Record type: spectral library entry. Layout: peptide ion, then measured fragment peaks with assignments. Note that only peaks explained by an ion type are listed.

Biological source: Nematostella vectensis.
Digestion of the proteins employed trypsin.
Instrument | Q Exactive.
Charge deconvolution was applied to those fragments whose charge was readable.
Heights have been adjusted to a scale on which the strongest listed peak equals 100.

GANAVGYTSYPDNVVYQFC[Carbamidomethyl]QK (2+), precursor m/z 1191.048
1397.651|100.0 y11,
873.393|41.3 y6,
314.145|32.1 b4,
1748.795|24.1 y14,
972.456|19.2 y7,
582.271|18.3 y4,
1969.866|17.7 y16 M+1,
710.328|16.2 y5,
243.109|10.9 b3,
1185.581|10.8 y9,
435.203|10.3 y3,
1968.879|10.2 y16,
413.214|9.5 b5,
1560.704|8.3 y12,
286.152|8.0 a4,
1647.763|7.8 y13,
616.277|7.1 b7-NH3,
426.199|7.0 int PDNV,
385.220|6.5 a5,
716.338|5.1 b8-H2O,
633.297|3.7 b7,
396.192|3.6 b5-NH3,
734.350|3.2 b8,
1911.854|2.8 y15,
615.289|2.6 b7-H2O,
258.144|2.5 y2-NH3,
275.170|2.5 y2,
525.270|2.5 int PDNVV,
693.301|2.4 y5-NH3,
803.360|2.3 b9-H2O,
257.161|2.1 y2-H2O,
186.088|1.8 int AN,
342.177|1.8 int NAVG,
292.130|1.7 int YQ,
327.130|1.7 int PDN
Estimated probability: 99%

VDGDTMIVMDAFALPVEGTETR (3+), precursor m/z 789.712
888.441|100.0 y8,
288.119|18.7 int EGT,
563.279|12.2 y5,
692.318|11.8 y6,
1001.534|9.8 y9,
1148.488|7.6 b11,
1072.566|6.4 y10,
732.325|6.0 b7,
791.392|5.9 y7,
175.119|5.8 y1,
383.192|5.5 int PVEG,
831.398|4.5 b8,
276.167|4.4 y2
Estimated probability: 99%

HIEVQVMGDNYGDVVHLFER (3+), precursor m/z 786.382
701.372|100.0 y5,
1071.557|88.8 y9,
223.155|59.8 a2,
800.439|59.6 y6,
706.388|57.0 b6,
251.150|52.1 b2,
2106.995|37.4 y18,
899.505|33.6 y7,
564.316|32.5 y4,
451.227|32.5 y3,
607.320|31.1 b5,
1234.623|30.7 y10,
1520.716|29.0 y13,
1123.519|26.4 b10,
837.427|24.3 b7,
362.182|21.8 b3-H2O,
1651.749|20.6 y14,
1458.636|19.8 b13,
1750.812|17.3 y15,
479.261|17.3 b4,
1009.472|16.9 b9,
175.119|16.9 y1,
1286.583|16.6 b11,
1014.535|15.7 y8,
380.193|14.8 b3,
1861.852|14.4 y16-NH3,
304.162|12.2 y2,
357.177|12.1 int EVQ,
1348.658|11.9 y11,
1656.771|11.0 b15,
1977.952|10.1 y17,
2089.971|9.4 y18-NH3,
228.134|8.9 int VQ,
339.166|7.8 int EVQ-H2O,
456.246|5.1 int EVQV,
418.137|5.0 int MGDN,
1557.695|4.9 b14,
1463.695|4.7 y12,
304.095|4.2 int MGD,
1045.000|4.2 y18-H2O(2+),
897.420|4.1 b16(2+),
287.098|3.9 int GDN,
200.139|3.8 int VQ-CO,
2220.067|3.7 y19,
678.390|3.6 a6
Estimated probability: 99%